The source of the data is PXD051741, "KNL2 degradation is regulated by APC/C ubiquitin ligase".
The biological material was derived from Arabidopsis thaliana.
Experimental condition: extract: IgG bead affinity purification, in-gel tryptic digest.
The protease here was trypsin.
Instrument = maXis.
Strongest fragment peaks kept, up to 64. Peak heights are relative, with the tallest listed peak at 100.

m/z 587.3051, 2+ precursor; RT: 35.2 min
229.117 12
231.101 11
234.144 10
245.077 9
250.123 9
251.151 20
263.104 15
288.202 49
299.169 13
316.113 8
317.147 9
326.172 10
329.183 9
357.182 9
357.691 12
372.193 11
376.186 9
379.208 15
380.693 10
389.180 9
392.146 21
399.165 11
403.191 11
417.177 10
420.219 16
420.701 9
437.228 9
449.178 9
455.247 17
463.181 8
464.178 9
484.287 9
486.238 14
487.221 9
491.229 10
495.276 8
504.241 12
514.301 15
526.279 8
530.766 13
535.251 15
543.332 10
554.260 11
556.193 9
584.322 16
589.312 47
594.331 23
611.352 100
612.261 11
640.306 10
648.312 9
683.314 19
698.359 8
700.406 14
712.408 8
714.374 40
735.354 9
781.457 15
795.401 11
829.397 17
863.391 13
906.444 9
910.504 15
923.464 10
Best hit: IHQLFDWSK [90%]
Modifications: none; Molecular formula: C56H80N14O14; Theoretical neutral mass: 1172.5978 Da; Precursor mass error: -1.9 ppm; Matched intensity: 14%; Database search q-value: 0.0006; Neutral mass: 1172.596 Da; Residues whose order the peaks leave open: L4-F5, S8-K9
Fragment ions: b2 (251.151) | y3 (420.219) | y4 (535.251) | b3 (379.208) | y8++ (530.766) | y6 (795.401) | y3-NH3 (403.191) | y7 (923.464) | y2 (234.144) | y7-NH3 (906.444)
Apparently also in the isolation window: FDEAVPPLER (2+, m/z 586.80): b2 (263.104) | b3 (392.146) | b4 (463.181) | y4 (514.301) | y5 (611.352) | y7 (781.457) | y8 (910.504)